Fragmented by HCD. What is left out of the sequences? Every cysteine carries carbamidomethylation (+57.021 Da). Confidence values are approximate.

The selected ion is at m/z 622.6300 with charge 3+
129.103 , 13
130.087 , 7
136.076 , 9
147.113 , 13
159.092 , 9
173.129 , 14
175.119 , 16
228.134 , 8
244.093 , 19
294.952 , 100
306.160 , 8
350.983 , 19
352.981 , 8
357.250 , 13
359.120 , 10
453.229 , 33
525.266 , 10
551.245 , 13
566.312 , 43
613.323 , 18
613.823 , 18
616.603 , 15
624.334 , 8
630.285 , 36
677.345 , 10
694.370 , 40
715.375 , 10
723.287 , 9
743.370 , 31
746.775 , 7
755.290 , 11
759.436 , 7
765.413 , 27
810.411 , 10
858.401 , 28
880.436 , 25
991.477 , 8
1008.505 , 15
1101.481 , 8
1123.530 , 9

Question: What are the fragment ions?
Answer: 175.119 = y1 +R, 306.160 = y2 +M, 453.229 = y3 +F, 566.312 = y4 +I, 694.370 = y5 +Q, 765.413 = y6 +A, 880.436 = y7 +D, 1123.530 = y9 +DQ, 630.285 = b5, 743.370 = b6 +I, 858.401 = b7 +D, 1101.481 = b9 +QD, 551.245 = b9 2+, 677.345 = y5-NH3, 991.477 = y8-NH3, 715.375 = a6, 244.093 = internal DQ, 359.120 = internal DQD

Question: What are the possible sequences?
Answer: TERDQIDQDAQIFMR
Estimated confidence: 0.99

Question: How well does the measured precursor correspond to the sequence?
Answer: m/z (calc) = 622.6319; error = -3.0 ppm.